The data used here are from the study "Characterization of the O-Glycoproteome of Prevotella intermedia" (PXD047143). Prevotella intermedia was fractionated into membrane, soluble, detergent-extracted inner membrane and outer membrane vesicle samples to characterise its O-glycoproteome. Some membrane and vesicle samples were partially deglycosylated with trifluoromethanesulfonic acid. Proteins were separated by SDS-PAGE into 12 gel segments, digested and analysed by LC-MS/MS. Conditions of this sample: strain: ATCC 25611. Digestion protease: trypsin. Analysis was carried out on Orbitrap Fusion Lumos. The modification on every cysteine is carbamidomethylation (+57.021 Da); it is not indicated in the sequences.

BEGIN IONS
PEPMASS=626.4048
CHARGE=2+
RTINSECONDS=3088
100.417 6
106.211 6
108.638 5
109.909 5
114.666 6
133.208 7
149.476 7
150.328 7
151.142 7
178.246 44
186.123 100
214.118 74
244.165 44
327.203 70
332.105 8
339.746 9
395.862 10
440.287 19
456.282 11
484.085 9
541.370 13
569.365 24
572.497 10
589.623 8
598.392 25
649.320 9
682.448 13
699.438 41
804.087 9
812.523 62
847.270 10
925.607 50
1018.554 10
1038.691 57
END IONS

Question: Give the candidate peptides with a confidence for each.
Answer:
  NVLLLTGIALPK (prob. 99%)

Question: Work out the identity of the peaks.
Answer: 186.123 -> a2 | 214.118 -> b2 | 327.203 -> b3 | 812.523 -> y8 | 1038.691 -> y10 | 925.607 -> y9 | 244.165 -> y2 | 699.438 -> y7 | 598.392 -> y6 | 440.287 -> b4 | 541.370 -> y5